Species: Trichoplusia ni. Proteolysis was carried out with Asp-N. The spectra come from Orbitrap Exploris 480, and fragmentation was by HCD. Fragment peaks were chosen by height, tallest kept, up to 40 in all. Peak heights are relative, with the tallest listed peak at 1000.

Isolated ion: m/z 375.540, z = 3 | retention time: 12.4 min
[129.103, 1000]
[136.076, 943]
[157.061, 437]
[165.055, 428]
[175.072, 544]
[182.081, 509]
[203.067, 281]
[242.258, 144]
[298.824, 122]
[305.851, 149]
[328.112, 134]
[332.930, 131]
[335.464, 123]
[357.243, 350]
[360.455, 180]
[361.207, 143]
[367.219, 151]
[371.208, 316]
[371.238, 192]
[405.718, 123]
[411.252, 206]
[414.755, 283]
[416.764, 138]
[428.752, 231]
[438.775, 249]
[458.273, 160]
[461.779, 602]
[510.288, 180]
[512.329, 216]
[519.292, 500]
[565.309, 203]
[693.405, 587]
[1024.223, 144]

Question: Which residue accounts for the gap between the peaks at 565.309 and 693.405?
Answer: Observed 128.096, residue mass 128.095, matched to lysine (K).

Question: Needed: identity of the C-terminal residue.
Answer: Tyrosine (Y).

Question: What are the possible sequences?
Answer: SDTKKRQVY
Estimated confidence: 0.99

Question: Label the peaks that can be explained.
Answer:
- 136.076: immonium Y
- 175.072: a2+
- 182.081: y1+
- 203.067: b2+
- 411.252: y6++
- 461.779: y7++
- 510.288: y8-H2O++
- 512.329: int(KRQV)
- 519.292: y8++
- 565.309: y4+
- 693.405: y5+

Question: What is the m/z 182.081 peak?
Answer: It is y1+ at m/z 182.081: the last residue (Y), charge 1+.

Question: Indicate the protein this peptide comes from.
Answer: DnaJ homolog subfamily A member 2-like (LOC113501015, A0A7E5WAV9), residues 55 to 63.

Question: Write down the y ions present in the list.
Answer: y1, y4, y5, y6, y7 and y8.

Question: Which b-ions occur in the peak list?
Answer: b2.